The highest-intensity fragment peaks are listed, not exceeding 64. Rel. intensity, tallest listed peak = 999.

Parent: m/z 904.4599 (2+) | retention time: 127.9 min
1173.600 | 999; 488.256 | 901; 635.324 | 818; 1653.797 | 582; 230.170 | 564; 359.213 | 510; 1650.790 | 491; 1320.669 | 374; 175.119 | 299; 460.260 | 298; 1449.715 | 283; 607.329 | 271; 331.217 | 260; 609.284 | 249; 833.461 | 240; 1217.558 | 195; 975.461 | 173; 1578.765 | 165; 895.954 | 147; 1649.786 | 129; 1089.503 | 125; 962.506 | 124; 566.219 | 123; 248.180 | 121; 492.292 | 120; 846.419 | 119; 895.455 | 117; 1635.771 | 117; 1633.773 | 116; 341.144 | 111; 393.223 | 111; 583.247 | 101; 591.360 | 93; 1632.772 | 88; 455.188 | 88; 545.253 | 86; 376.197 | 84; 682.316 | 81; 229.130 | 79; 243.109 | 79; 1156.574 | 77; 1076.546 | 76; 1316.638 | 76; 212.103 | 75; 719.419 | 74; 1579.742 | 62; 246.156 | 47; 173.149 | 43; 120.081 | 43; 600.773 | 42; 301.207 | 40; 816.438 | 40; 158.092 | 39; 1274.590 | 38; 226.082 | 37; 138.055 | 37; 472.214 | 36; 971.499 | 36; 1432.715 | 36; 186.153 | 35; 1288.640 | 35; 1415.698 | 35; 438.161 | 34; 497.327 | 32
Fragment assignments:
175.12	y1
246.16	y2
393.22	y3
492.29	y4
591.36	y5
719.42	y6
833.46	y7
962.51	y8
1076.55	y9
1173.60	y10
1320.67	y11
1449.72	y12
359.21	b1
488.26	b2
635.32	b3
846.42	b5
975.46	b6
1089.50	b7
1217.56	b8
1316.64	b9
1415.70	b10
158.09	y1-NH3
229.13	y2-NH3
376.20	y3-NH3
816.44	y7-NH3
1156.57	y10-NH3
331.22	a1
460.26	a2
607.33	a3
1288.64	a9
895.46	precursor-H2O 2+
895.95	precursor-NH3 2+
212.10	internal PN
243.11	internal NQ
341.14	internal PNE
455.19	internal PNEN
583.25	internal PNENQ
682.32	internal PNENQV
120.08	Imm-F
230.17	whole tag
Rank 1: (tmt)-EEFPNENQVVFAR [0.99]
Elemental formula: C78[13C]4H123N20[15N]O25
Calculated monoisotopic mass: 1806.9104 Da
Precursor error: -2.8 ppm
Bond coverage: 12 of 12
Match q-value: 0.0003
Protein: Endoplasmic reticulum resident protein 44 (ERP44, Q9BS26)
Residues: 77-89
Taxon: Homo sapiens
Measured neutral mass: 1806.905 Da

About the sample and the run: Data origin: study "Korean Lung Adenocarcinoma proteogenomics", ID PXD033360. The sample derives from Homo sapiens. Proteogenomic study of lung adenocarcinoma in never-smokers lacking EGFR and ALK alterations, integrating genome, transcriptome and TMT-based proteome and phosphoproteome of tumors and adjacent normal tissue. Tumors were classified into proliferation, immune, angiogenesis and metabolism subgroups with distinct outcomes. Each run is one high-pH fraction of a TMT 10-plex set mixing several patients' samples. Sample details: material: lung tissue; clinical group: never-smoker lung adenocarcinoma without EGFR or ALK alteration; extract: tryptic peptides, high-pH reversed-phase fraction, global proteome; fraction: 12. The sample was digested using trypsin. MS2 spectra: HCD, acquired on Q Exactive.